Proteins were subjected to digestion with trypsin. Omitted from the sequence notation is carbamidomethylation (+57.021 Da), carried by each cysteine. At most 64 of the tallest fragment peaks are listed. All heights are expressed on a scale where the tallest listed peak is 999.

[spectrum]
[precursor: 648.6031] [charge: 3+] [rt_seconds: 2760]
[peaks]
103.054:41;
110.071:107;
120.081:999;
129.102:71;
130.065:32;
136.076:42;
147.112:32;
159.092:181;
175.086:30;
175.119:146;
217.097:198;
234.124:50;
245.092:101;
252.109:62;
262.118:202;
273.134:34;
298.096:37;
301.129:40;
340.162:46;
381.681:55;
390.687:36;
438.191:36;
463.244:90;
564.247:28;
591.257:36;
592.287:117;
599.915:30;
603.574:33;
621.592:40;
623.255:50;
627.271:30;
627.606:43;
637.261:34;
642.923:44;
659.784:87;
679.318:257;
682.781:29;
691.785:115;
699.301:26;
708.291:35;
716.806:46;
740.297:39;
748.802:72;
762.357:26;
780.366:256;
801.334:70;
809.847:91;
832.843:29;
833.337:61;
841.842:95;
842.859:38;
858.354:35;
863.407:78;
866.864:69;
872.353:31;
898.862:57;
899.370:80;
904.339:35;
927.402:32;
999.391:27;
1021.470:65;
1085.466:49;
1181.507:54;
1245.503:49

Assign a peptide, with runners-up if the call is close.
FNWNHCGTM[Oxidation]TSECKR 99%

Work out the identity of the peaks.
Imm-H = 110.071, Imm-F = 120.081, Imm-W = 159.092, y_1 = 175.119, a_2 = 234.124, b_2-NH3 = 245.092, int(NH) = 252.109, b_2 = 262.118, int(NW-CO) = 273.134, int(HC) = 298.096, int(NW) = 301.129, y_5^2 = 340.162, y_6-H2O^2 = 381.681, y_6^2 = 390.687, int(WNH) = 438.191, y_3 = 463.244, y_10-CH4SO^2 = 591.257, y_4 = 592.287, y_10^2 = 623.255, precursor-CH4SO^3 = 627.271, precursor-CH4SO^3 iso1 = 627.606, precursor-NH3^3 = 642.923, y_11-CH4SO^2 = 659.784, y_5 = 679.318, y_11-H2O^2 = 682.781, y_11^2 = 691.785, b_5 = 699.301, y_12-CH4SO^2 = 716.806, y_12-NH3^2 = 740.297, y_12^2 = 748.802, y_6-H2O = 762.357, y_6 = 780.366, y_13-CH4SO^2 = 809.847, y_13-H2O^2 = 832.843, y_13-NH3^2 = 833.337, y_13^2 = 841.842, y_7-CH4SO = 863.407, y_14-CH4SO^2 = 866.864, y_14^2 = 898.862, y_14^2 iso1 = 899.370, y_7 = 927.402, b_8-H2O = 999.391, y_9-CH4SO = 1021.470, y_9 = 1085.466, y_10-CH4SO = 1181.507, y_10 = 1245.503

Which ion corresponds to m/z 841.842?
The m/z 841.842 peak is y_13^2, meaning the last 13 residues (WNHCGTMTSECKR), charge 2+.

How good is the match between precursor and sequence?
Theoretical m/z 648.6030; mass error +0.1 ppm.

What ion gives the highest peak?
The m/z 120.081 peak is Imm-F, meaning the immonium ion of phenylalanine.